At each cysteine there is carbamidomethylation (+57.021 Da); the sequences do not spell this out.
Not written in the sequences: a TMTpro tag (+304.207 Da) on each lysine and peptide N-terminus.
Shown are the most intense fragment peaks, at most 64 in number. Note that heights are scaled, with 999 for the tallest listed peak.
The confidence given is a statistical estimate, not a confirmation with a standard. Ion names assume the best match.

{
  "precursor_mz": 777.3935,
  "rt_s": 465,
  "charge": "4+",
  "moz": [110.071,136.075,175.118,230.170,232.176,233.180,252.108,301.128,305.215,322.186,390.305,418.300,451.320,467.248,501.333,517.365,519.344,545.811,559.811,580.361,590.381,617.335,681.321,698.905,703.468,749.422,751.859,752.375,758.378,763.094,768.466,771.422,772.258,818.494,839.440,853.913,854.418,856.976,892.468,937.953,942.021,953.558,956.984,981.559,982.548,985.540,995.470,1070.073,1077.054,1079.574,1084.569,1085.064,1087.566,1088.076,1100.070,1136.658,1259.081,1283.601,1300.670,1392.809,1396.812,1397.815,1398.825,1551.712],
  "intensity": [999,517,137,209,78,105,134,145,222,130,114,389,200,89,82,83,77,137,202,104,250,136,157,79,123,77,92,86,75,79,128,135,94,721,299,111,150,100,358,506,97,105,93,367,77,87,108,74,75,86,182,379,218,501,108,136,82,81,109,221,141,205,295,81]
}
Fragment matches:
m/z 110.071: imm(H)
m/z 136.075: imm(Y)
m/z 175.118: y1
m/z 252.108: int HN
m/z 301.128: int YH
m/z 305.215: cleaved tag
m/z 322.186: y2
m/z 390.305: a1
m/z 418.300: b1
m/z 501.333: b2-H2O
m/z 519.344: b2
m/z 559.811: b7 2+
m/z 590.381: b3
m/z 681.321: y5
m/z 703.468: b4
m/z 751.859: y9 2+
m/z 818.494: b5
m/z 853.913: y11 2+
m/z 854.418: y11 2+ M+1
m/z 937.953: y13 2+
m/z 953.558: a6
m/z 981.559: b6
m/z 1259.081: y18 2+
Proposed peptide: LTALDYHNPAGFNCKDETEFR
Estimated probability: 99%
Mods: only the fixed ones
Error: -0.8 ppm
Matched intensity: 49%
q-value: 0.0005
From protein: RNA transcription, translation and transport factor protein (RTRAF, Q9Y224)
Position in protein: 6-26
Measured neutral mass: 3105.545 Da
Residues the ladder does not order: P9-A10, G11-F12, N13-D16, E17-E19

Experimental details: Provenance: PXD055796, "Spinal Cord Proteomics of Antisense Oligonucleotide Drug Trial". Organism(s): Homo sapiens. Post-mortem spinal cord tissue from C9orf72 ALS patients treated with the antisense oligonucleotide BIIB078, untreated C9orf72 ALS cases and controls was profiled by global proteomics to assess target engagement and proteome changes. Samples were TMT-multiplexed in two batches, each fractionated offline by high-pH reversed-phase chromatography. Conditions of this sample: run type: fraction series; material: spinal cord tissue; extract: high-pH reversed-phase peptide fraction; fraction: 87. Digestion enzyme: trypsin. Mass spectrometer: Orbitrap Astral. Fragmentation method: HCD.